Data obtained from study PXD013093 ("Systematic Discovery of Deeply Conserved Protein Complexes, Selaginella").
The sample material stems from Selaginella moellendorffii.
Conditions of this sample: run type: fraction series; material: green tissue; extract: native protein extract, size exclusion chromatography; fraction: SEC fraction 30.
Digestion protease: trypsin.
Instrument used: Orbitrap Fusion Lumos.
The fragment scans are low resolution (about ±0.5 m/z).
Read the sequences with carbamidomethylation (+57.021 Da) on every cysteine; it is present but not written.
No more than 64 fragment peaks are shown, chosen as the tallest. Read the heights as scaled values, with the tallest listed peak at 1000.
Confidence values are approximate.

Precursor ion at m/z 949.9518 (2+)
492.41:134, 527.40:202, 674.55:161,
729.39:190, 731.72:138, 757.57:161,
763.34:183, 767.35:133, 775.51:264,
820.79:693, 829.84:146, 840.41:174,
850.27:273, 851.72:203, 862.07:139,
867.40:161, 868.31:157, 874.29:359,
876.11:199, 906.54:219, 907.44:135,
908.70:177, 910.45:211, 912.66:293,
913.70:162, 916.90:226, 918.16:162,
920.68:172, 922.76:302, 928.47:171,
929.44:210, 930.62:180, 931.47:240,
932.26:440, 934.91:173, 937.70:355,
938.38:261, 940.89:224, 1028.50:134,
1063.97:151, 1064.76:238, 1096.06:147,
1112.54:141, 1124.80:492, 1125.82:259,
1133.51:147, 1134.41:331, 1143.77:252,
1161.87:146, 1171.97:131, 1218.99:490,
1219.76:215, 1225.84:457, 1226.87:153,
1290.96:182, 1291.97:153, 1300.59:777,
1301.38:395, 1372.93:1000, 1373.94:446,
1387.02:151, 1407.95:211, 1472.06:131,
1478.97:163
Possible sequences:
- SGDPAVFTGDTLFVAGCGK 0.99
Formula: C83H127N21O28S
Explained intensity: 35%
Cleavages seen: 9 of 18
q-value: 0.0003
Protein match: hydroxyacylglutathione hydrolase (SELMODRAFT_149526, D8RSK7)
Location: 125-143
Interpreted peaks: 1372.93 (y13), 820.79 (y16 2+), 1124.80 (y11), 1225.84 (y12), 1373.94 (y13 13C), 775.51 (b8), 1125.82 (y11 13C), 1143.77 (b12-H2O), 1407.95 (b14), 851.72 (y8), 527.40 (b6), 1478.97 (b15), 757.57 (b8-H2O), 674.55 (b7), 1226.87 (y12 13C), 1161.87 (b12), 492.41 (y5), 1472.06 (y14)